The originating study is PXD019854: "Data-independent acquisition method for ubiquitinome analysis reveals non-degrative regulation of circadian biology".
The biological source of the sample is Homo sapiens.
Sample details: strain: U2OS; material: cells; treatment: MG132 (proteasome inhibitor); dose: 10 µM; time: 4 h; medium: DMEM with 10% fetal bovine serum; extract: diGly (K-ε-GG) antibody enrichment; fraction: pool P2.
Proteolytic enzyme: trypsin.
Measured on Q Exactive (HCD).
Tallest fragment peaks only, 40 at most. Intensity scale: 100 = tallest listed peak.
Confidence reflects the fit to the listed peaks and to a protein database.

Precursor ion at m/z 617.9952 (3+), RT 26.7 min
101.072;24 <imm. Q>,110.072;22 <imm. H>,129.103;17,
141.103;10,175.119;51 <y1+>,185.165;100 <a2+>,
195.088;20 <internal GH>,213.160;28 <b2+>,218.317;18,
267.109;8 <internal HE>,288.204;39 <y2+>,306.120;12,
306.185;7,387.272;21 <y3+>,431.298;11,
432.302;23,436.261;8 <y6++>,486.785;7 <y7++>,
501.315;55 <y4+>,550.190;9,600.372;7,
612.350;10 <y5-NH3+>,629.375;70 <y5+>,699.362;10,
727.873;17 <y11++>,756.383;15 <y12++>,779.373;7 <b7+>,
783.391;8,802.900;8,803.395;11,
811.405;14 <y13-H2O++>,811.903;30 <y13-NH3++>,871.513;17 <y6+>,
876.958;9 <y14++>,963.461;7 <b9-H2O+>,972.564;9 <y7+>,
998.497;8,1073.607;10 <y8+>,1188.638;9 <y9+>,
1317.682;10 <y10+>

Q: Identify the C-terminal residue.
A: Arginine [R].

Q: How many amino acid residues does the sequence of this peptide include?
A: The peptide has 15 residues.

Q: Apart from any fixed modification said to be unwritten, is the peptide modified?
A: Yes, report a diglycine remnant of ubiquitin on K10.

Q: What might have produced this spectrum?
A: VLQGHEDTTK[+114.0429]QNVLR - secure, 99%